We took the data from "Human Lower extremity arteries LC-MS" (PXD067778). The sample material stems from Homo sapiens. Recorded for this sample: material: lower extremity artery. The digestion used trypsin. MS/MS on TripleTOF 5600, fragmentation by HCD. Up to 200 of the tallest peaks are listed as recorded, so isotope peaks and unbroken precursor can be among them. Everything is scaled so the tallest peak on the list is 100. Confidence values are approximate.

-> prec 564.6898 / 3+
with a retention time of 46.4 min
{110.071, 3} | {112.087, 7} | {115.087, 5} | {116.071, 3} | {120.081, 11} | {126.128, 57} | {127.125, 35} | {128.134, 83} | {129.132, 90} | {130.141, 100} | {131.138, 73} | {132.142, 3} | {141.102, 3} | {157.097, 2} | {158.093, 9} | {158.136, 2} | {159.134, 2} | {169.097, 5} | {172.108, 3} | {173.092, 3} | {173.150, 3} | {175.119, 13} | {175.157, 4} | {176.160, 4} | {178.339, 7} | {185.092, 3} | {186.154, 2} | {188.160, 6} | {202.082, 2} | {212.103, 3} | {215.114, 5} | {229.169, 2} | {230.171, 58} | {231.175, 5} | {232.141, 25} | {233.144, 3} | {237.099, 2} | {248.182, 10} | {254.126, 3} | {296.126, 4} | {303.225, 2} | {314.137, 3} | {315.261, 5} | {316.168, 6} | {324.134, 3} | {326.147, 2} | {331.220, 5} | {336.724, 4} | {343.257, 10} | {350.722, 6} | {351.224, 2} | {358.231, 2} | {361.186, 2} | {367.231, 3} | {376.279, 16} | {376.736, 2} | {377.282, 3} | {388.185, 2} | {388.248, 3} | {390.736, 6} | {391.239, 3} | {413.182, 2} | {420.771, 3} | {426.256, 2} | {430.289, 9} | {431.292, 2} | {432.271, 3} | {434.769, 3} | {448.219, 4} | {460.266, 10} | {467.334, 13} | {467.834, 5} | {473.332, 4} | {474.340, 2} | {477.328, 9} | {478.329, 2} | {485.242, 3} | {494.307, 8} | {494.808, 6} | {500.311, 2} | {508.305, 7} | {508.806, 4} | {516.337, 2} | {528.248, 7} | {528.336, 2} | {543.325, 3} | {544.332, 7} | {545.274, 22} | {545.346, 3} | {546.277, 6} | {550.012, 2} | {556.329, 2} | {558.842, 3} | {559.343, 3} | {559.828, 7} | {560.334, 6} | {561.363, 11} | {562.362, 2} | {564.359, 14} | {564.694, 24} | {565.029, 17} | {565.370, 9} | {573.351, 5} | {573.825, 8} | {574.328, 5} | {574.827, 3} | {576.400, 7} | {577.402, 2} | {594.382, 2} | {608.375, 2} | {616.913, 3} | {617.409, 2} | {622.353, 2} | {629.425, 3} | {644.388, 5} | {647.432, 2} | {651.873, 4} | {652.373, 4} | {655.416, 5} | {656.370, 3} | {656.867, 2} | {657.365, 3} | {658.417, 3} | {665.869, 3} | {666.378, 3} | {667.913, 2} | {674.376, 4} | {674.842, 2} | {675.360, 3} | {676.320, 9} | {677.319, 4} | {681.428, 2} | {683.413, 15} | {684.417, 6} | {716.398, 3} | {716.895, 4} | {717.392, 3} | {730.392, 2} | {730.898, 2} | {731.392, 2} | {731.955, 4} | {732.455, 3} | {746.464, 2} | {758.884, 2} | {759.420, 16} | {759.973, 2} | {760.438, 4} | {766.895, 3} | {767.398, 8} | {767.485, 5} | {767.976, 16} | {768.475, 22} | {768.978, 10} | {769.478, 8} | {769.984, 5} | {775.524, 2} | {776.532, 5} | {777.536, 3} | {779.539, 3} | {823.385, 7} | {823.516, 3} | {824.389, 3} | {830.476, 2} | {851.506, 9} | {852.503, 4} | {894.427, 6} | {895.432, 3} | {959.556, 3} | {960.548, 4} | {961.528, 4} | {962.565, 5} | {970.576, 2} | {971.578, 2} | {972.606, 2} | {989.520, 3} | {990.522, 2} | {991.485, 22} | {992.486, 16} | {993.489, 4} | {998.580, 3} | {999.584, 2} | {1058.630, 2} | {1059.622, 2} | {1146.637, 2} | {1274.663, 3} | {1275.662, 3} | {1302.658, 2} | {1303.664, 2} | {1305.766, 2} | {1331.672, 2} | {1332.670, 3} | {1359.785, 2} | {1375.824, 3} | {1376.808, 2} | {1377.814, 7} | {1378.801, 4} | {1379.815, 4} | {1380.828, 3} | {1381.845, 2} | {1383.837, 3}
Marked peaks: 130.141 (reporter), 129.132 (reporter), 128.134 (reporter), 131.138 (reporter), 230.171 (tag ion), 126.128 (reporter), 127.125 (reporter), 564.694 (parent^3), 565.029 (parent^3+i), 759.420 (b5), 376.279 (y1), 467.334 (y4^2), 460.266 (b2), 477.328 (y2), 576.400 (y3), 644.388 (b4), 467.834 (y4^2+i), 331.220 (b1), 231.175 (tag ion+i), 573.351 (b3), 132.142 (reporter+i), 616.913 (y7^2), 432.271 (a2), 377.282 (y1+i), 558.842 (b6^2), 559.343 (b6^2+i), 516.337 (y5-NH3^2), 303.225 (a1), 681.428 (y8^2), 577.402 (y3+i), 617.409 (y7^2+i), 608.375 (b7^2), 478.329 (y2+i)
Matches:
- (tmt)-TELADK(tmt)VTK(tmt): 90%
PTMs: a TMT 6/10/11-plex tag on the N-terminus, a TMT 6/10/11-plex tag on K6 and a TMT 6/10/11-plex tag on K9 | Elemental formula: C67[13C]12H137N14[15N]3O22 | Mass error: +2.2 ppm | Bonds covered: 8 of 8 | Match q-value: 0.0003 | Protein: Myosin-9 (MYH9, P35579) | Protein positions: 1269-1277 | Organism: Homo sapiens